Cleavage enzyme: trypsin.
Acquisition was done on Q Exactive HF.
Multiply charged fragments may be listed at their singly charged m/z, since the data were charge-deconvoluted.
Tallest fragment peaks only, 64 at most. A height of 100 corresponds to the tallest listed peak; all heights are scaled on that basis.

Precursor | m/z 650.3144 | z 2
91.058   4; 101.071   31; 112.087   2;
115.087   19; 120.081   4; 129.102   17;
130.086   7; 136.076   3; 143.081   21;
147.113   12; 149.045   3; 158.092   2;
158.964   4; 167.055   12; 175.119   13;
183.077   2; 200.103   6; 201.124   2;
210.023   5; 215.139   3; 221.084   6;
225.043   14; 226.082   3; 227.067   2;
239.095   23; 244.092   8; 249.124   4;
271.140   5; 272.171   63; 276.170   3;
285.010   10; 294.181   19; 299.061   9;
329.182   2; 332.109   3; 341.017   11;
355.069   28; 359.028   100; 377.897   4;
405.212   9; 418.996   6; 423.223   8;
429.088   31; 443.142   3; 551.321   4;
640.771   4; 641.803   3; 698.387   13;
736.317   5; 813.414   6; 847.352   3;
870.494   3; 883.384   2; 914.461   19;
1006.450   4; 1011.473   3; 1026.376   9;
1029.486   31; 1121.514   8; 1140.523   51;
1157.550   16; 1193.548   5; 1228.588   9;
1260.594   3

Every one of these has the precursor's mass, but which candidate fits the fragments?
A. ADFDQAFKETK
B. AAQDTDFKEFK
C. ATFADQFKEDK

Option B. A count of matched b and y ions gives 2 for A, 13 for B and 2 for C.

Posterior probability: 0.99
Ion assignments:
101.071: imm(Q)
115.087: a2+
120.081: imm(F)
129.102: y1-H2O+
130.086: y1-NH3+
143.081: b2+
147.113: y1+
271.140: b3+
276.170: y2-H2O+
294.181: y2+
332.109: internal-DTD
405.212: y3-H2O+
423.223: y3+
551.321: y4+
641.803: p-NH3++
698.387: y5+
813.414: y6+
914.461: y7+
1006.450: b9+
1011.473: y8-H2O+
1029.486: y8+
1140.523: y9-NH3+
1157.550: y9+
1228.588: y10+